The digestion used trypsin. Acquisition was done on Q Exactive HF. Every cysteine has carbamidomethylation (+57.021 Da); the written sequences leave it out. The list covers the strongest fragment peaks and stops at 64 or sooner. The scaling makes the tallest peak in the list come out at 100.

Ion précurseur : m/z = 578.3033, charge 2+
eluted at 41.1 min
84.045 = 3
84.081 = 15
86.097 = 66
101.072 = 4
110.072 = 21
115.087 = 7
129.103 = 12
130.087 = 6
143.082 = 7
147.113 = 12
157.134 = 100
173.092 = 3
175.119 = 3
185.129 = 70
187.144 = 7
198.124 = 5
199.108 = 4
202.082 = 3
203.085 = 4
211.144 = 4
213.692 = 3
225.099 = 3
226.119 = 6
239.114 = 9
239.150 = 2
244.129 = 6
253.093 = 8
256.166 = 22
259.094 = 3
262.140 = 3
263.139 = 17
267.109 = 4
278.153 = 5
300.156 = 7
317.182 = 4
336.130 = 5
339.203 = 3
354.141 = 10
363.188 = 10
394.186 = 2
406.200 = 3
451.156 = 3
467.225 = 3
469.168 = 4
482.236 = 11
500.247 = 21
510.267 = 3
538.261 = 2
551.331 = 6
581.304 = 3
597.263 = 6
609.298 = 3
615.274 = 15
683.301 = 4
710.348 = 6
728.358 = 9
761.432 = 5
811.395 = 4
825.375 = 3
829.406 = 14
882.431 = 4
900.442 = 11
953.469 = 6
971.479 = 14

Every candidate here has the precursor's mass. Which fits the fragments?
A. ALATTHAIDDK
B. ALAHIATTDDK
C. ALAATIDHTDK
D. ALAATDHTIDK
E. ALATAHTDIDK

Answer: C
The number of matched b and y ions is 6 for A, 6 for B, 11 for C, 8 for D and 7 for E.

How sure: confident
Identified fragments:
84.08,imm K-NH3
86.10,imm L/I
110.07,imm H
115.09,internal AA-CO
129.10,y1-H2O
130.09,y1-NH3
143.08,internal AA
147.11,y1
157.13,a2
173.09,internal AT
185.13,b2
225.10,internal DH-CO
239.11,internal HT
244.13,y2-H2O
253.09,internal DH
256.17,b3
262.14,y2
336.13,internal DHT-H2O
354.14,internal DHT
363.19,y3
406.20,y7-H2O++
467.23,internal TIDH
469.17,internal DHTD
482.24,y4-H2O
500.25,y4
597.26,y5-H2O
615.27,y5
710.35,y6-H2O
728.36,y6
811.40,y7-H2O
829.41,y7
882.43,y8-H2O
900.44,y8
953.47,y9-H2O
971.48,y9